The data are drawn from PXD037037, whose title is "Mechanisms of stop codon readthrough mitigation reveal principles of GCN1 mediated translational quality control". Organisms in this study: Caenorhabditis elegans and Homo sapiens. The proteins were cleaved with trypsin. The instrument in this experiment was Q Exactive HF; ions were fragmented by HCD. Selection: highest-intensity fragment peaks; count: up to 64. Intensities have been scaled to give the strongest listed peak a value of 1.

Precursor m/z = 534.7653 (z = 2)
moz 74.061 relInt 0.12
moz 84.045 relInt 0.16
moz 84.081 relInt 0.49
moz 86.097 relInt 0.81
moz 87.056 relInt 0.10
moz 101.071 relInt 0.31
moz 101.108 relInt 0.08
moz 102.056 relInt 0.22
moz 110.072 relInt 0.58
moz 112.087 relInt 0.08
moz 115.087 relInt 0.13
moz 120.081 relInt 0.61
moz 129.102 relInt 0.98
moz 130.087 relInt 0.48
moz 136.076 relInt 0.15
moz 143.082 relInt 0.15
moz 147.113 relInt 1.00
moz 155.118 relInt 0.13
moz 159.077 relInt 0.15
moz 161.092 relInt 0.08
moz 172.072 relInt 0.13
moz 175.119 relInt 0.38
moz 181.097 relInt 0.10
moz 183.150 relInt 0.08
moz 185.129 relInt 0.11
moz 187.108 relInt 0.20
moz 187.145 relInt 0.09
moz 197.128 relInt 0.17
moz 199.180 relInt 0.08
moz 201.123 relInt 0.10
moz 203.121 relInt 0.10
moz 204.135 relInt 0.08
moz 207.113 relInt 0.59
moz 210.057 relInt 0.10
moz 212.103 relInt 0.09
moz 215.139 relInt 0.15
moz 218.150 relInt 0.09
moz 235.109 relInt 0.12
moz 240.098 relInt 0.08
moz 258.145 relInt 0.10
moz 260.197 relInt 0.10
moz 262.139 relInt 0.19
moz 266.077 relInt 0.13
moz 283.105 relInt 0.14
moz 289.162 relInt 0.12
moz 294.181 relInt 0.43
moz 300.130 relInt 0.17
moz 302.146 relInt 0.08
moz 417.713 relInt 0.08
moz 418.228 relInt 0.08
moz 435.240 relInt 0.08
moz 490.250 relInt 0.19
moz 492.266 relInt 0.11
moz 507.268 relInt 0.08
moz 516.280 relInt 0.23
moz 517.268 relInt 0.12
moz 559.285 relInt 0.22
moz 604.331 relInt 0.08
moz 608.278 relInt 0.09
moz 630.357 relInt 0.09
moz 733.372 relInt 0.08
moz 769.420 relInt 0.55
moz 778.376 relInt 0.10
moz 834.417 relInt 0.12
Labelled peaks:
74.061 → imm(T)
84.045 → imm(E-18)
84.081 → imm(K-17)
101.108 → imm(K)
102.056 → imm(E)
120.081 → imm(F)
129.102 → y1-18
130.087 → y1-17
147.113 → y1
207.113 → a2
235.109 → b2
262.139 → y2
417.713 → y7^2
418.228 → y4
604.331 → y5
733.372 → y6
834.417 → y7
Leading candidate: SFTEK[Carboxymethyl]VGDK (leaning, 75%) / anything else (doubtful, 25%)
Neutral mass: 1067.516 Da